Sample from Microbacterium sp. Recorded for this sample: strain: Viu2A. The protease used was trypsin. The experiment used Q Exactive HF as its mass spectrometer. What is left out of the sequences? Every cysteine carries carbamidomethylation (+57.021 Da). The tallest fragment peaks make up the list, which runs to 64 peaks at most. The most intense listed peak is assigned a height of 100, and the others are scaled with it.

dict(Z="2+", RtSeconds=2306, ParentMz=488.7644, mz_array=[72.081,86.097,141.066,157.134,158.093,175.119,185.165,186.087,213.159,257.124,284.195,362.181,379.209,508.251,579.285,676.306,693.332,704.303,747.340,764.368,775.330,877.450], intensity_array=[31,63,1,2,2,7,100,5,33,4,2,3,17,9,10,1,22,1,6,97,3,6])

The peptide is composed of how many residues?
It contains 9 residues.

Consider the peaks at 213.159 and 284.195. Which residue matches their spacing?
Gap of 71.036 observed, consistent with residue mass 71.037 for alanine (A).

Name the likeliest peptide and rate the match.
VIANAEGFR
How sure: confident

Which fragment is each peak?
y1 = 175.12, y3 = 379.21, y4 = 508.25, y5 = 579.29, y6 = 693.33, y7 = 764.37, y8 = 877.45, b2 = 213.16, b3 = 284.20, y1-NH3 = 158.09, y3-NH3 = 362.18, y6-NH3 = 676.31, y7-NH3 = 747.34, a2 = 185.17, int AN = 186.09, int ANA = 257.12, immonium V = 72.08, immonium L/I = 86.10

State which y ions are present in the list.
y1, y3, y4, y5, y6, y7 and y8.

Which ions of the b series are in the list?
b2 and b3.